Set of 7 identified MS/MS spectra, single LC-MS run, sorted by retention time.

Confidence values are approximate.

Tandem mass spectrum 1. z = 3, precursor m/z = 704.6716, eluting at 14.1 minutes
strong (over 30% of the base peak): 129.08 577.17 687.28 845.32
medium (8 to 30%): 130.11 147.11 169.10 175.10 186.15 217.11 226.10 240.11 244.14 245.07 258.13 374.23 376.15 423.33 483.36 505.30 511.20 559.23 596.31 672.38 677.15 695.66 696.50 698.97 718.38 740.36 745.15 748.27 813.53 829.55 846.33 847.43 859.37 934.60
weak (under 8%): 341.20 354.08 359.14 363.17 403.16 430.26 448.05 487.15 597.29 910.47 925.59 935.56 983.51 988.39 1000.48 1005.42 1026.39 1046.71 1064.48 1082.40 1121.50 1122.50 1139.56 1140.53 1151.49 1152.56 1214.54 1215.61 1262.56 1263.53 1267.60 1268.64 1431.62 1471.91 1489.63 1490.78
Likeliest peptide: LMELHGEGGGTGKPAGDETGAK (very high, 99%)
Elemental formula: C87H142N26O33S; Bond coverage: 13 of 21; Protein: Small ribosomal subunit protein eS1A (rps3a-a, Q801S3)
Assigned peaks:
129.08 y1-H2O
845.32 y9
846.33 y9+i
813.53 y18^2
423.33 y9^2 or b13^3
745.15 y17^2
217.11 a2
374.23 b3
147.11 y1
244.14 b4^2 or y5-H2O^2
376.15 y4
698.97 precursor-H2O^3
677.15 y7
934.60 y20^2
748.27 y8
258.13 y3-NH3
596.31 a5
505.30 y5
718.38 b15^2
983.51 b21^2
341.20 b6^2
910.47 b19-H2O^2
1139.56 b12
1121.50 b12-H2O
359.14 y4-NH3
1064.48 b11-H2O
1267.60 b13
1082.40 b11
1431.62 y16

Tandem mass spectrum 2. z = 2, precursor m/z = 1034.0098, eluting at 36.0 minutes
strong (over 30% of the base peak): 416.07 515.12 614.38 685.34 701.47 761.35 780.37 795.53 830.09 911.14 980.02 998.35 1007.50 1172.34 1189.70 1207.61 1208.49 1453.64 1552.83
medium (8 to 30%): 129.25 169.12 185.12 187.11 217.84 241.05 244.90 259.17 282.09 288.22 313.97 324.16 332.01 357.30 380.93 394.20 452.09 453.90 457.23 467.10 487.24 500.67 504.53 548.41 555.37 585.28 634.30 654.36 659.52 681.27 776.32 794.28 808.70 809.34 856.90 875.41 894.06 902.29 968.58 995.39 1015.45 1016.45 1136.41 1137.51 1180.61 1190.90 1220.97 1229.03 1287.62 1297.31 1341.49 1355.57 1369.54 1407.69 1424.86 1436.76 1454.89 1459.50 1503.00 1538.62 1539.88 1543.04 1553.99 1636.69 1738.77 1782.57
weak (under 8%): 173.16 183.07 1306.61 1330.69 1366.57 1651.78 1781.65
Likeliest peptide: TGQEVVFVAEPDNKNTYR (very high, 98%)
Elemental formula: C90H139N25O31; Bond coverage: 9 of 17
Assigned peaks:
1007.50 y8
1453.64 y12
1552.83 y13
416.07 b4
614.38 b6
1207.61 y10
515.12 b5
1208.49 y10+i
795.53 y6
761.35 b7
1136.41 y9
681.27 y5
259.17 a3
1137.51 y9+i
487.24 a5
1553.99 y13+i
1436.76 y12-NH3
1369.54 b13-NH3
1651.78 y14
1306.61 y11

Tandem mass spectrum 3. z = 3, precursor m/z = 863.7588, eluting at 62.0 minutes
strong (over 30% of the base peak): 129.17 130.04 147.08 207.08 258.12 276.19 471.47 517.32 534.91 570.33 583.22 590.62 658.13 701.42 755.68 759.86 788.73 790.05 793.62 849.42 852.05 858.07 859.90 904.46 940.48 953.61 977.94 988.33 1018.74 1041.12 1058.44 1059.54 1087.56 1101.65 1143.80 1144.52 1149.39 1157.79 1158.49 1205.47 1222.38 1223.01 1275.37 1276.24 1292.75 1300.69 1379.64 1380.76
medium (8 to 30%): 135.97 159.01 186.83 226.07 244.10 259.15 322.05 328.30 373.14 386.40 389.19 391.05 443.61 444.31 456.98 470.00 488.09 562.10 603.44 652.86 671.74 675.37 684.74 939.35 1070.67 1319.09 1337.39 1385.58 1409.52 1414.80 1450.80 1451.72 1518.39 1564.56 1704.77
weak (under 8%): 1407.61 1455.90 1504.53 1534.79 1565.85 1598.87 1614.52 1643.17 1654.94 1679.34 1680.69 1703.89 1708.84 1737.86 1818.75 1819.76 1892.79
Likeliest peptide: EGFRFSSQEAASSFGDDRLLIEK (very high, 99%)
Elemental formula: C113H173N31O39; Bond coverage: 14 of 22; Protein: Propionyl-CoA carboxylase alpha chain, mitochondrial (pcca.L, A0A1L8HH71)
Assigned peaks:
858.07 precursor-H2O^3
534.91 b9^2
1157.79 b21^2
1222.38 b22^2
147.08 y1
1292.75 y11
570.33 b10^2
1379.64 y12
1205.47 y10
1058.44 y9
276.19 y2
1380.76 y12+i
988.33 b18^2
1059.54 y9+i
389.19 y3
386.40 y6^2
939.35 b8
159.01 a2
603.44 y10^2
443.61 y7^2
470.00 b8^2
186.83 b2
1450.80 y13
1704.77 b16+i
1703.89 b16
1819.76 b17+i
1818.75 b17

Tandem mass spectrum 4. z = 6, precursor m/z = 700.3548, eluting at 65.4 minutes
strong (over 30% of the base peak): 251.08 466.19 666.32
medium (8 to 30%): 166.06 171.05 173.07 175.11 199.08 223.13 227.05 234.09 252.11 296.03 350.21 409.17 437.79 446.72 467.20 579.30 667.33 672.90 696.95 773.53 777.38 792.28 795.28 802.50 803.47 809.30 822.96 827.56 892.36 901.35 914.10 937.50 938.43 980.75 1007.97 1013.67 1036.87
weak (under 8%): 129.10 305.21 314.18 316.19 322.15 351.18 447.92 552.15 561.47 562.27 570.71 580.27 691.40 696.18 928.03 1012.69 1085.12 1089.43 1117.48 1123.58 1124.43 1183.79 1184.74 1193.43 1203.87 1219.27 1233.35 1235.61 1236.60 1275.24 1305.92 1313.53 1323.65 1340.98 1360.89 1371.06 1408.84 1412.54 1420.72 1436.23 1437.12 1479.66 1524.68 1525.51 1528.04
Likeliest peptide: IHVSDQEIQNAHASLDDNRLEELKHTLPTPESLGSFR (very high, 99%)
Elemental formula: C180H286N54O62; Bond coverage: 15 of 36
Assigned peaks:
466.19 y4
251.08 b2
666.32 y6
467.20 y4+i
350.21 b3
234.09 y4^2 or b2-NH3
579.30 y5
795.28 y7
667.33 y6+i
223.13 a2
777.38 y7-H2O
892.36 y8
409.17 y3
937.50 b17^2
446.72 y8^2
1036.87 b27^3
809.30 b7
792.28 b7-NH3
175.11 y1
580.27 y5+i
552.15 b5
351.18 b3+i
305.21 y2-NH3
562.27 y5-NH3
1193.43 b21^2
1235.61 b11
1236.60 b11+i

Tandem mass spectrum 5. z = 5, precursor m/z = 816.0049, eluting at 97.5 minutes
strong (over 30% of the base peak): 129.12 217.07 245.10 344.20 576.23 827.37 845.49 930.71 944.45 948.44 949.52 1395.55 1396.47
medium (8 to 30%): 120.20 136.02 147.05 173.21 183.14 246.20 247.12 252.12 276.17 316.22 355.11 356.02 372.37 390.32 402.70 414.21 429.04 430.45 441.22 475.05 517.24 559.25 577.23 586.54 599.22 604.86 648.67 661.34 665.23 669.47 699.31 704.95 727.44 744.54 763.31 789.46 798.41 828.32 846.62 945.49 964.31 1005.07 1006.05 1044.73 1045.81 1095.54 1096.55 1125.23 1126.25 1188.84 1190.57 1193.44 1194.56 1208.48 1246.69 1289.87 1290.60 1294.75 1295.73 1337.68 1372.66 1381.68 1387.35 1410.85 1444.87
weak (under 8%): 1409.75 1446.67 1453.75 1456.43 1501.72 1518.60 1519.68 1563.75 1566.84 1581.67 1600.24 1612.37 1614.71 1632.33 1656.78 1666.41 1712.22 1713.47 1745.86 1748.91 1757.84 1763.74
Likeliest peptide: KIGYNPATVPFVPISGWHGDNMLEASTNMPWFKGWK (very high, 99%)
Elemental formula: C191H275N47O49S2; Bond coverage: 16 of 35
Assigned peaks:
948.44 y7
930.71 y24^3
1395.55 y24^2
827.37 b8-H2O
576.23 b5
845.49 b8
944.45 b9
949.52 y7+i
129.12 y1-H2O
945.49 b9+i
559.25 b5-NH3
1125.23 y19^2
846.62 b8+i
1337.68 y23-H2O^2
136.02 Y immonium
665.23 y5
1193.44 y9
704.95 y18^3
1381.68 y11
147.05 y1
1289.87 y22^2
1444.87 y25^2
1246.69 y21^2
1581.67 y13
1518.60 y26^2
1563.75 y13-H2O

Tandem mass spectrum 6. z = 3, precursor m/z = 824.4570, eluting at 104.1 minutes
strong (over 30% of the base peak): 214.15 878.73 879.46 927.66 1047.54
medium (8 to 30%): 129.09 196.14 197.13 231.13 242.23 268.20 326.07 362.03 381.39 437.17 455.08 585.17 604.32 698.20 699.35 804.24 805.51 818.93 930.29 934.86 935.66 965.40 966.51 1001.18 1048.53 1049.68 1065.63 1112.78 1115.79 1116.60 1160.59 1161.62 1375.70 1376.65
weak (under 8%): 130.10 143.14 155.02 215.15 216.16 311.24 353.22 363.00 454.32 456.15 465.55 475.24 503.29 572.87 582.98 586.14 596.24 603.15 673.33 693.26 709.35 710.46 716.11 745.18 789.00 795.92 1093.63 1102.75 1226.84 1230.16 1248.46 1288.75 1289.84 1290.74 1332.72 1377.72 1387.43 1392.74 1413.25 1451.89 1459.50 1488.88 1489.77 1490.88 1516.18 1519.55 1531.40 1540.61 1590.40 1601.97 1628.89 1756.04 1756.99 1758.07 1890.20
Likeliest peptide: QITEMLPGILSQLGADSLTSLRK (very high, 99%)
Elemental formula: C107H187N29O35S; Bond coverage: 12 of 22; Protein: Transcription factor BTF3 homolog 4 (btf3l4, Q4KLF5)
Assigned peaks:
878.73 y17^2
1047.54 y10
214.15 a2
1048.53 y10+i
455.08 b4-NH3
804.24 y7
966.51 b9-NH3
698.20 b6-H2O
1115.79 y21^2
326.07 b3-NH3
1375.70 y13
934.86 y18^2 or b18^2
1160.59 y11
604.32 y5
129.09 y1-H2O
585.17 b5-H2O
242.23 b2
965.40 b9-H2O
456.15 b4-NH3+i
503.29 y4
454.32 b4-H2O
1756.04 y17
1489.77 y14+i
745.18 y14^2
1488.88 y14
1756.99 y17+i
603.15 b5
1288.75 y12
1601.97 y15

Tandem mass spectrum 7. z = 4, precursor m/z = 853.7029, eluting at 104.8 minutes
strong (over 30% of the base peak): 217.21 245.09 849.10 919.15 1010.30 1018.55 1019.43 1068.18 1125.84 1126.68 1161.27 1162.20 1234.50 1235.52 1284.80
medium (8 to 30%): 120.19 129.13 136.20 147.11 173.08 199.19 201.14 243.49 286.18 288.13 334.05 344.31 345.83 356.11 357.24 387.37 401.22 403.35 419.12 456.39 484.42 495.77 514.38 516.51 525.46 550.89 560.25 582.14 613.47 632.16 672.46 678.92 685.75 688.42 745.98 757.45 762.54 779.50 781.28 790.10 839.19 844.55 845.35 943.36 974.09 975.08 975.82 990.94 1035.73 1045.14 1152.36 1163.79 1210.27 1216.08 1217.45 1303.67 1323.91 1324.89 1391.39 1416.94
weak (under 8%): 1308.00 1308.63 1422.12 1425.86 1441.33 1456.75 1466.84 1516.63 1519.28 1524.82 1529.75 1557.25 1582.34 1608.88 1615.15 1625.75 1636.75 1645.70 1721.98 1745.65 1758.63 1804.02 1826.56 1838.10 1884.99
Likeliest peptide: MLVGMVDVVFADVAQPDQTRIVALNAHNFLK (very high, 99%)
Elemental formula: C153H247N41O43S2; Bond coverage: 12 of 30
Assigned peaks:
919.15 y16^2
1018.55 y18^2
1125.84 y20^2
1161.27 y21^2
245.09 b2
217.21 a2
1234.50 y22^2
849.10 precursor-H2O^4
1068.18 y19^2
845.35 b8
974.09 y17-H2O^2
779.50 b15-H2O^2
1391.39 y25^2
401.22 b4
344.31 b3
514.38 y9^2 or b5-H2O
129.13 y1-H2O
147.11 y1
120.19 F immonium
1721.98 y15-H2O

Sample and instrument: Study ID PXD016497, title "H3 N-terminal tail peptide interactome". Organism of origin: Xenopus laevis. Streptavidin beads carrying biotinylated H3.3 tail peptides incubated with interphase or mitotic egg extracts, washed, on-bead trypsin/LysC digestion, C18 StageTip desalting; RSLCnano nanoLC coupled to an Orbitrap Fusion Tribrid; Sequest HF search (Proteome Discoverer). Sample conditions: material: egg extract; extract: biotinylated H3.3 N-terminal tail peptide pull-down, streptavidin beads. Peptides were generated by digestion with trypsin. The fragments were produced by HCD. Fragment masses are of low resolution, good to about 0.5 m/z.